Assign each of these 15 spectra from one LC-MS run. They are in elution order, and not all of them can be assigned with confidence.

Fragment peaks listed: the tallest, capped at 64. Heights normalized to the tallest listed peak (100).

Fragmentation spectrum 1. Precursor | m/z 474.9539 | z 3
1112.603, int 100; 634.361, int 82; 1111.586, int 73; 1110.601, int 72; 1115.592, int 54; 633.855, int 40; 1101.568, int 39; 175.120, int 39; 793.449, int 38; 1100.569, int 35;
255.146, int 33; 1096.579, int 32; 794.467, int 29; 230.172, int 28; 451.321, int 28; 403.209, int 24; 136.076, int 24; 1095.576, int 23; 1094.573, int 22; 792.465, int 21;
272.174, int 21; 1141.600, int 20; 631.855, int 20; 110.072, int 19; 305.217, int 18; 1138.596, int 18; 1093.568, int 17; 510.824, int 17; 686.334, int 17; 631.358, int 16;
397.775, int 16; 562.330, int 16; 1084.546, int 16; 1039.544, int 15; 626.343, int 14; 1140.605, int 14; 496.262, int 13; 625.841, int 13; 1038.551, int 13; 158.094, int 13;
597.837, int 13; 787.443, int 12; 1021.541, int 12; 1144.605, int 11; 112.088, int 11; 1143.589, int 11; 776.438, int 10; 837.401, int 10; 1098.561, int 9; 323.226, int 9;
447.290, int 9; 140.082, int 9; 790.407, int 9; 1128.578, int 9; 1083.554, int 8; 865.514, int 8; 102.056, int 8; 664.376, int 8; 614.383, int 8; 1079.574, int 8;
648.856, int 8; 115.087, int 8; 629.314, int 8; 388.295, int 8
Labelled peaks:
102.056  imm(E)
112.088  imm(R-NH3)
158.094  y1-NH3
175.120  y1
255.146  y2-NH3
272.174  y2
305.217  cleaved tag
397.775  b2++
403.209  y3
510.824  b4++
629.314  y5
686.334  y6
Candidate peptides:
1. [TMTpro]-K[TMTpro]GPEMPR (confidence 90%)

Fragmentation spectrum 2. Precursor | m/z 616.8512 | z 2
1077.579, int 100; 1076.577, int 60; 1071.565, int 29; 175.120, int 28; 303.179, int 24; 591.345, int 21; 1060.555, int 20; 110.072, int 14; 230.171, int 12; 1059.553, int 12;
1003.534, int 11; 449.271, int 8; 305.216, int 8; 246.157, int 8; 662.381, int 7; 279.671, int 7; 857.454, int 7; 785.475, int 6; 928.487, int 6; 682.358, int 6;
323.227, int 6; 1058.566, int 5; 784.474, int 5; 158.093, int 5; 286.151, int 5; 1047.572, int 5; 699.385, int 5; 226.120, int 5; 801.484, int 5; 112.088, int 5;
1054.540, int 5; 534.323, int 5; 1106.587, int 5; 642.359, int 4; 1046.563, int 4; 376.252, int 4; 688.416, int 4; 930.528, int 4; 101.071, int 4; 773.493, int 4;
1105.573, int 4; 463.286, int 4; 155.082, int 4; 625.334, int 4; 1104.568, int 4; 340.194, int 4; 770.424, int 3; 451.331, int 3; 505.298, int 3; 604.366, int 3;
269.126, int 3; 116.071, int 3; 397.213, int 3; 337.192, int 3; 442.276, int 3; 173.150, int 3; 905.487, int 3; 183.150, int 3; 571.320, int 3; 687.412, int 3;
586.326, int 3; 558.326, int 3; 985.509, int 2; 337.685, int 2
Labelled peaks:
101.071  imm(Q)
112.088  imm(R-NH3)
158.093  y1-NH3
175.120  y1
226.120  int. AGP
286.151  y2-NH3
303.179  y2
305.216  cleaved tag
376.252  b1
397.213  int. GPLE
463.286  b2
534.323  b3
591.345  b4
625.334  y5-NH3
642.359  y5
682.358  y6-NH3
699.385  y6
770.424  y7
773.493  a6
801.484  b6
857.454  y8
930.528  b7
Candidate peptides:
1. [TMTpro]-ASAGPLEQR (confidence 99%)

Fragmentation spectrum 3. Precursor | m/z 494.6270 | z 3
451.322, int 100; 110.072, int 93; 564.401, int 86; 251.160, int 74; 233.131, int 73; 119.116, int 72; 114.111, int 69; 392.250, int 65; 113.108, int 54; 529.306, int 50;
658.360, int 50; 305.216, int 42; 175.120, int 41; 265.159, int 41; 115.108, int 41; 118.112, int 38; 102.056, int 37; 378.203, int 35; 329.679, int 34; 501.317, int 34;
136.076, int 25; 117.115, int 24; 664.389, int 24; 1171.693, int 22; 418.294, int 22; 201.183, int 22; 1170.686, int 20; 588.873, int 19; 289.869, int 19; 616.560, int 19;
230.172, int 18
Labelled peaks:
102.056  imm(E)
110.072  imm(H)
136.076  imm(Y)
265.159  b2++
305.216  cleaved tag
329.679  b3++
378.203  b4++
392.250  b1
451.322  y1
501.317  a2
529.306  b2
564.401  y2
658.360  b3
Candidate peptides:
1. [TMTpro]-SHEPYLK[TMTpro] (confidence 99%)

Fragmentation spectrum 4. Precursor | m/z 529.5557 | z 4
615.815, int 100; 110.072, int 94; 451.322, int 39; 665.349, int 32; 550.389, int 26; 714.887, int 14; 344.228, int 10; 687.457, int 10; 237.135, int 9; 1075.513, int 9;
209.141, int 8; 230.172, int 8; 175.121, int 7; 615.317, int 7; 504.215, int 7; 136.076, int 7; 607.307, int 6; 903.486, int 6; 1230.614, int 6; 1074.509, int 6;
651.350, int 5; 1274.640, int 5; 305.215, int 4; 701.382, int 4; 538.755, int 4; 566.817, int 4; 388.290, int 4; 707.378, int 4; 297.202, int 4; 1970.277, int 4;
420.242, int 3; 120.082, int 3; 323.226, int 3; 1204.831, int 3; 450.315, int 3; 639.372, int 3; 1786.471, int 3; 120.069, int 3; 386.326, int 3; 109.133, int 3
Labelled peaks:
110.072  imm(H)
120.082  imm(F)
209.141  int. VH-CO
237.135  int. VH
305.215  cleaved tag
344.228  y3++
451.322  y1
504.215  int. PGSFD
550.389  y2
607.307  b8-NH3++
615.815  b8++
665.349  b9++
687.457  y3
714.887  b10++
1230.614  b8
Candidate peptides:
1. [TMTpro]-ERHPGSFDVVHVK[TMTpro] (confidence 90%)

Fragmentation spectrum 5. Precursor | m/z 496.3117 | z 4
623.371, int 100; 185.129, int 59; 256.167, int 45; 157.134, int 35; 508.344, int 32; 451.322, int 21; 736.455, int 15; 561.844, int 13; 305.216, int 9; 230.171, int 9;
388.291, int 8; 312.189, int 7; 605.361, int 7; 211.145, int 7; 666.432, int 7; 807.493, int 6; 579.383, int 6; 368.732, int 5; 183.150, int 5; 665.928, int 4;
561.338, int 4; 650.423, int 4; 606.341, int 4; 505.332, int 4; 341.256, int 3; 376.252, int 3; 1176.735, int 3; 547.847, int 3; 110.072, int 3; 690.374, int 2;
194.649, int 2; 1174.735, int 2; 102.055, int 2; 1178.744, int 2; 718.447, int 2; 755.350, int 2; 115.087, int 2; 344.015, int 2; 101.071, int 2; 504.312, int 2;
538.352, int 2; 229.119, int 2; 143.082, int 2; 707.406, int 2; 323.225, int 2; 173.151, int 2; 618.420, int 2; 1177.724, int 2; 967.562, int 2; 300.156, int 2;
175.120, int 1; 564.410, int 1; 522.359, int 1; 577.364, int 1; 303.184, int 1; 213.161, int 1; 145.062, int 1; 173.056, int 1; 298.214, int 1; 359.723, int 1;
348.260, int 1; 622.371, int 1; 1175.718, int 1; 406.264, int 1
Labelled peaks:
101.071  imm(Q)
102.055  imm(E)
305.216  cleaved tag
348.260  a1
376.252  b1
451.322  y1
504.312  b2
505.332  y2-NH3
522.359  y2
561.338  b3
561.844  b5++
579.383  y3
650.423  y4
690.374  b4
Candidate peptides:
1. [TMTpro]-AQGEK[TMTpro]PLAGAK[TMTpro] (confidence 90%)

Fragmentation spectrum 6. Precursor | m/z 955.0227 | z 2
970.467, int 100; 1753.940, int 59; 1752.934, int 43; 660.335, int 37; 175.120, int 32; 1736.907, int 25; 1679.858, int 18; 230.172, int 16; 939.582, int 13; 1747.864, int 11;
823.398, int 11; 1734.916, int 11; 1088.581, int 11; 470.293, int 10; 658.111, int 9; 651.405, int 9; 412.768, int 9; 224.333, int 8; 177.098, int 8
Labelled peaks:
175.120  y1
660.335  y6
823.398  y7
939.582  b3
970.467  y8
1734.916  b10
Candidate peptides:
1. [TMTpro]-SK[TMTpro]DFYPGTTER (confidence 90%)

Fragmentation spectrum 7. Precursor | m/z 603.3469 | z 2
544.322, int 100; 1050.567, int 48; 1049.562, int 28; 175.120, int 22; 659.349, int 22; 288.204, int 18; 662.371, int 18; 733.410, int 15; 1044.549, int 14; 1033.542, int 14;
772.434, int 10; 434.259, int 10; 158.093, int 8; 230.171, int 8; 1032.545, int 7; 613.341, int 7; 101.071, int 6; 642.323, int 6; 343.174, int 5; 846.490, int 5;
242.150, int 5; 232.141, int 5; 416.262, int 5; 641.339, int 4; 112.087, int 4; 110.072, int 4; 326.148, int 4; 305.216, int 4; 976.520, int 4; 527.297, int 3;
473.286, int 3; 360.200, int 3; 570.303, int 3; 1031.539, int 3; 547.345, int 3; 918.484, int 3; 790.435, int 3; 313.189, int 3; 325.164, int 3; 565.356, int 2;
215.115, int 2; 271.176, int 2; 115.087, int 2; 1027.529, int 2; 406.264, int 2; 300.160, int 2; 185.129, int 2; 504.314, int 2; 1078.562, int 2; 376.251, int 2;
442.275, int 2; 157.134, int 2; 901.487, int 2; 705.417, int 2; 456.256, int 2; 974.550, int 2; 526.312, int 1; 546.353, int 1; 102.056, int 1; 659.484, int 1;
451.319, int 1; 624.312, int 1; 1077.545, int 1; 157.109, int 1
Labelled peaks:
101.071  imm(Q)
102.056  imm(E)
112.087  imm(R-NH3)
157.109  y1-H2O
157.134  int. AL-CO
158.093  y1-NH3
175.120  y1
185.129  int. AL
215.115  y2-NH3
232.141  y2
242.150  int. LQ
305.216  cleaved tag
313.189  int. ALQ
343.174  y3-NH3
360.200  y3
406.264  a1
434.259  b1
456.256  y4-NH3
473.286  y4
527.297  y5-NH3
544.322  y5
547.345  b2
641.339  y6-H2O
642.323  y6-NH3
659.349  y6
662.371  b3
705.417  a4
733.410  b4
772.434  y7
846.490  b5
974.550  b6
Candidate peptides:
1. [TMTpro]-ELDALQGR (confidence 70%)

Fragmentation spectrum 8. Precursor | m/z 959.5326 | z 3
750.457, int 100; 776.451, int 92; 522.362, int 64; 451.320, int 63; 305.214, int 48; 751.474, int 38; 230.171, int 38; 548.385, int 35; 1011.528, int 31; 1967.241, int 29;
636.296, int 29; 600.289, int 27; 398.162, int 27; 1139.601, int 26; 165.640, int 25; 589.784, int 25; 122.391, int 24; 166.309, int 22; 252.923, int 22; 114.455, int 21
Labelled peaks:
451.320  y1
522.362  y2
750.457  y4
776.451  b8++
1011.528  y6
1139.601  y7
Candidate peptides:
1. [TMTpro]-VK[TMTpro]TEQELDSVQC[Carbamidomethyl]TPMAK[TMTpro] (confidence 90%)

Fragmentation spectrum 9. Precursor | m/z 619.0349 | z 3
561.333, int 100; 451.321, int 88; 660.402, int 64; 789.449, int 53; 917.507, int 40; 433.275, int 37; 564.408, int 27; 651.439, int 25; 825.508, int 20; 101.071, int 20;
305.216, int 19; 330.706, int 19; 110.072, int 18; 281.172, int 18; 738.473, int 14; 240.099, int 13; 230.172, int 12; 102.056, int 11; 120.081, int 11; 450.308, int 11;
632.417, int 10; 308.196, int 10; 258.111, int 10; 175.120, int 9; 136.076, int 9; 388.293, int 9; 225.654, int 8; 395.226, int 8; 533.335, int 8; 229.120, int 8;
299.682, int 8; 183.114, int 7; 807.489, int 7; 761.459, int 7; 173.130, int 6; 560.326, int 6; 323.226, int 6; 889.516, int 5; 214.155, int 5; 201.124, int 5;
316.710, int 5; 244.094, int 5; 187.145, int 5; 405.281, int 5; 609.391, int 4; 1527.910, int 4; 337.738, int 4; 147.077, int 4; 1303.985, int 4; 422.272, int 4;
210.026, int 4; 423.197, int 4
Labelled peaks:
101.071  imm(Q)
102.056  imm(E)
173.130  int. LS-CO
183.114  int. LS-H2O
201.124  int. LS
229.120  int. VE
240.099  int. EQ-H2O
258.111  int. EQ
305.216  cleaved tag
405.281  a1
433.275  b1
451.321  y1
533.335  a2
561.333  b2
564.408  y2
632.417  a3
651.439  y3
660.402  b3
738.473  y4
789.449  b4
807.489  y5-H2O
825.508  y5
889.516  a5
917.507  b5
Candidate peptides:
1. [TMTpro]-QQVEQLSSSLK[TMTpro] (confidence 99%)

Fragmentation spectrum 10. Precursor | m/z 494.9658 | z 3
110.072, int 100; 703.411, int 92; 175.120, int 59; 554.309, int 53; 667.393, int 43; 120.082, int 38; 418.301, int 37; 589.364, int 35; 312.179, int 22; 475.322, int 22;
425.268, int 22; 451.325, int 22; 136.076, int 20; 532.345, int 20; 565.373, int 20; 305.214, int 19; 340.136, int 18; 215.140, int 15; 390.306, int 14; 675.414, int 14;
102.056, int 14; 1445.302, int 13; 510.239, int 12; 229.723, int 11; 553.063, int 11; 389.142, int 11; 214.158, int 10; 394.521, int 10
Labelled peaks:
102.056  imm(E)
110.072  imm(H)
175.120  y1
305.214  cleaved tag
312.179  y2
390.306  a1
418.301  b1
425.268  y3
475.322  b2
532.345  b3
554.309  y4
589.364  b4
667.393  y5
675.414  a5
703.411  b5
Candidate peptides:
1. [TMTpro]-LGGGNLLELHR (confidence 99%)

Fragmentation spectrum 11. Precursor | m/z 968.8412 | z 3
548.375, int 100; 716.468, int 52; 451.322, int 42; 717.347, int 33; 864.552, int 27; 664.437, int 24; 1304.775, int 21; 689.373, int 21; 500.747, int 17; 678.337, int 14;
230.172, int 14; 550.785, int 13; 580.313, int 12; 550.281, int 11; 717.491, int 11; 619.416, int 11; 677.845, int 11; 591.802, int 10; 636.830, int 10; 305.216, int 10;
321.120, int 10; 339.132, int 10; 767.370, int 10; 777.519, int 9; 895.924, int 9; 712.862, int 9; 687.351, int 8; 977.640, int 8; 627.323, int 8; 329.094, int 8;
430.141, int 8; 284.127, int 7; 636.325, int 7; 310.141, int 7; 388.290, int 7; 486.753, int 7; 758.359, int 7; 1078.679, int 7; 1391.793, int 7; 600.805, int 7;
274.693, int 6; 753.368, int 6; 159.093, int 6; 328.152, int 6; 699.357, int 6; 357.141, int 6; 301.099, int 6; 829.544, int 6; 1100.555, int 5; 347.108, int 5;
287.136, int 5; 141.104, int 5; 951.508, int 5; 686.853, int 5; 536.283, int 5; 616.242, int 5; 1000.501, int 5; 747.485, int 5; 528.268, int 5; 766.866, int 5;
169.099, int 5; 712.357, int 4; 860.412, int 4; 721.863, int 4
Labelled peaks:
141.104  int. PA-CO
159.093  imm(W)
169.099  int. PA
274.693  y2++
284.127  int. PGE
287.136  int. AQS
305.216  cleaved tag
451.322  y1
500.747  b7++
548.375  y2
550.281  b8++
550.785  b8++ iso1
580.313  b3
591.802  b9-H2O++
600.805  b9++
619.416  y3
627.323  b10-H2O++
636.325  b10++
636.830  b10++ iso1
677.845  b11-H2O++
686.853  b11++
699.357  b4-H2O
716.468  y4
766.866  b12++
829.544  y5
1000.501  b7
Candidate peptides:
1. [TMTpro]-GMSHPGEVTATC[Carbamidomethyl]WAQSALPAPK[TMTpro] (confidence 99%)

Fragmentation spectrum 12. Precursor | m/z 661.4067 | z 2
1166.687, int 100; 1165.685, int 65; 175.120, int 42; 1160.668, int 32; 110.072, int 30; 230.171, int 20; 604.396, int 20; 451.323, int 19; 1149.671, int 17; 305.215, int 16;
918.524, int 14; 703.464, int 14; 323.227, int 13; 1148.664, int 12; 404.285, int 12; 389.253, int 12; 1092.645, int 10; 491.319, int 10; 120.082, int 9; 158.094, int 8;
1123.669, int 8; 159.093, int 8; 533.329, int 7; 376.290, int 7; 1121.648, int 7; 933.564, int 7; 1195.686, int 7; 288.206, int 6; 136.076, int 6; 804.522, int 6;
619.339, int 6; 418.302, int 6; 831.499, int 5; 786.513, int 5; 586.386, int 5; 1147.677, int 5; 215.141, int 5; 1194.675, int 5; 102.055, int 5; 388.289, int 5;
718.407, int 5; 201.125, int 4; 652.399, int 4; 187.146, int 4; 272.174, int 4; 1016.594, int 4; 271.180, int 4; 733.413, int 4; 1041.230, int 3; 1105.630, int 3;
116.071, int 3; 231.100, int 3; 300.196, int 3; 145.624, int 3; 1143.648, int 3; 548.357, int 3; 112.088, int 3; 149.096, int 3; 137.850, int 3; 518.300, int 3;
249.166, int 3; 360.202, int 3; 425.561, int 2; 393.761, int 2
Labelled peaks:
102.055  imm(E)
112.088  imm(R-NH3)
158.094  y1-NH3
175.120  y1
271.180  y2-NH3
288.206  y2
300.196  int. SLV
305.215  cleaved tag
376.290  a1
389.253  y3
404.285  b1
491.319  b2
518.300  y4
586.386  b3-H2O
604.396  b3
619.339  y5
652.399  precursor-H2O++
703.464  b4
718.407  y6
786.513  b5-H2O
804.522  b5
831.499  y7
918.524  y8
933.564  b6
1016.594  b7-H2O
1147.677  b8
Candidate peptides:
1. [TMTpro]-VSLVTETLR (confidence 99%)

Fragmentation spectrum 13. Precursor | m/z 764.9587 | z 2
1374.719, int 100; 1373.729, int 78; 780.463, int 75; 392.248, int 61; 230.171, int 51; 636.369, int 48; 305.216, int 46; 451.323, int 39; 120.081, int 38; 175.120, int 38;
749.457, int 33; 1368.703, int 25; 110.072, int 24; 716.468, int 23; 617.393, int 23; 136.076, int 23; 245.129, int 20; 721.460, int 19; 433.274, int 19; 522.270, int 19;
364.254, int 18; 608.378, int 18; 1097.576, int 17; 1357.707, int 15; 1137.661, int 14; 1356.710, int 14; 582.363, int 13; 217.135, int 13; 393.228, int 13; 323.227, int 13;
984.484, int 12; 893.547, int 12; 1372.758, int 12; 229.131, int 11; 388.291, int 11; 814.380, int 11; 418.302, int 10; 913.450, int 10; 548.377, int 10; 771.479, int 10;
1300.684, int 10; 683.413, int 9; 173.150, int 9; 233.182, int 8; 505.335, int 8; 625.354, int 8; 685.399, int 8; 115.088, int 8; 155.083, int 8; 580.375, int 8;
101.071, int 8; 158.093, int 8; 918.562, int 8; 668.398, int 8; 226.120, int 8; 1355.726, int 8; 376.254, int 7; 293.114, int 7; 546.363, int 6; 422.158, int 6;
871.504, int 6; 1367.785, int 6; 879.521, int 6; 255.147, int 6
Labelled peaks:
120.081  imm(F)
305.216  cleaved tag
364.254  a1
392.248  b1
451.323  y1
582.363  y2
608.378  a3
636.369  b3
683.413  y3
721.460  a4
749.457  b4
780.463  y4
893.547  y5
1137.661  y7
Candidate peptides:
1. [TMTpro]-SPFLPTMK[TMTpro] (confidence 99%)
Probably co-isolated: [TMTpro]-QLAVYEEFAR/2 at m/z 765.42, with y1 175.120, y3 393.228, y4 522.270, b2 546.363, b3 617.393, b4 716.468, y6 814.380, y7 913.450, y8 984.484, b9 1355.726

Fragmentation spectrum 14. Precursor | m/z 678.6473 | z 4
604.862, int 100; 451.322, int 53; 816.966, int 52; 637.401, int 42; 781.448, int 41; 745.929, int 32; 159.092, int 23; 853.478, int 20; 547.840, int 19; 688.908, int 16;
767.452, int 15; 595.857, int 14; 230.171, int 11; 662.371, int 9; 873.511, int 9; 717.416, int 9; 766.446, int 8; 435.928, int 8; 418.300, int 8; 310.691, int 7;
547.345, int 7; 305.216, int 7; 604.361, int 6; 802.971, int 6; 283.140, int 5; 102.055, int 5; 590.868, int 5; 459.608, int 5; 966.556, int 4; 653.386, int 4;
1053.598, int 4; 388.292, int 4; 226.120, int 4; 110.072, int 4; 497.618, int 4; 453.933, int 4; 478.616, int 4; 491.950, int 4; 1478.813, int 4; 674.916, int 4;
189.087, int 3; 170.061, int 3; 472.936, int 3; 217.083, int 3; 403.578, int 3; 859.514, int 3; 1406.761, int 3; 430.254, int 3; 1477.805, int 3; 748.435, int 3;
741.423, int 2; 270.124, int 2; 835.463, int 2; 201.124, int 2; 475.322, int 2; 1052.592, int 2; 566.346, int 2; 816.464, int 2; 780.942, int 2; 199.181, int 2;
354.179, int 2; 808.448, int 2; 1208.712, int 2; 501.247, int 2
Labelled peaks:
102.055  imm(E)
159.092  imm(W)
189.087  int. SE-CO
201.124  int. LS
217.083  int. SE
226.120  int. PAG
283.140  int. NPA
305.216  cleaved tag
310.691  y2-NH3++
354.179  int. PAGGA
418.300  b1
451.322  y1
547.345  b2
547.840  b4++
595.857  b5-H2O++
604.862  b5++
637.401  y2
653.386  b6++
662.371  b3
688.908  b7++
717.416  b8++
745.929  b9++
748.435  y3-H2O
766.446  y3
781.448  b10++
808.448  b11-NH3++
816.966  b11++
835.463  y4-H2O
853.478  y4
873.511  b12++
966.556  y5
1208.712  b5
Candidate peptides:
1. [TMTpro]-LEDK[TMTpro]NPAGGAALLSEWK[TMTpro] (confidence 99%)

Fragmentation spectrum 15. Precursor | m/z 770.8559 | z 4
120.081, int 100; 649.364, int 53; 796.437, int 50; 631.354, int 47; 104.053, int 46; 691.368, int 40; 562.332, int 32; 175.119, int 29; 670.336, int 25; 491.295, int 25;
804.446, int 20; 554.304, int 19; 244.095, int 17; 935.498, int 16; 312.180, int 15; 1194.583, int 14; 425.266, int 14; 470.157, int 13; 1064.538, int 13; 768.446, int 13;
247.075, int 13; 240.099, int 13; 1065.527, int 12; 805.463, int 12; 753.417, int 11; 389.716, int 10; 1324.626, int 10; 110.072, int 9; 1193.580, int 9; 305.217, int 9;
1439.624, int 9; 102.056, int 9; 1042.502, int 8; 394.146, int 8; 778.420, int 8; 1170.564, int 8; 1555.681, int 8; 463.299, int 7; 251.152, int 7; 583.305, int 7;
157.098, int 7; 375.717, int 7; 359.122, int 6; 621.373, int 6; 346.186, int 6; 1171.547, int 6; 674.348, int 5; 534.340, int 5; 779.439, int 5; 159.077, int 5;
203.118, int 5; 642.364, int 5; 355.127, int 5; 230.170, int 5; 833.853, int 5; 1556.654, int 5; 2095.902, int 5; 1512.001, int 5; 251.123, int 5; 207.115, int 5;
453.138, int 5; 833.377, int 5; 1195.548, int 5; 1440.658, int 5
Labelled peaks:
102.056  imm(E)
104.053  imm(M)
110.072  imm(H)
120.081  imm(F)
157.098  int. GV
159.077  int. AS
175.119  y1
244.095  int. QD
247.075  int. MD
251.152  int. LH
305.217  cleaved tag
312.180  y2
346.186  y5++
359.122  int. QDD
394.146  int. FMD
425.266  y3
463.299  a1
491.295  b1
534.340  a2
554.304  y4
562.332  b2
621.373  a3
631.354  b3-H2O
649.364  b3
674.348  y5-NH3
691.368  y5
778.420  b4-H2O
796.437  b4
804.446  y6
935.498  y7
1042.502  b6
1064.538  y8
1170.564  b8
1193.580  y9
1324.626  y10
Candidate peptides:
1. [TMTpro]-WASFMDAGVEQDDMEEMLHELHR (confidence 99%)

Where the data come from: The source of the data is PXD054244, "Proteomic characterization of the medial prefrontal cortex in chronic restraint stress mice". Sample organism: Mus musculus. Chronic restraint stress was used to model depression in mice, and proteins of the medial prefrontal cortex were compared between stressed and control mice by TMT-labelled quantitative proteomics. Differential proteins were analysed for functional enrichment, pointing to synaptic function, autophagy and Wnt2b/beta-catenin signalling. Sample conditions: material: medial prefrontal cortex. Proteolysis: trypsin. Instrument for these spectra: Orbitrap Fusion Lumos.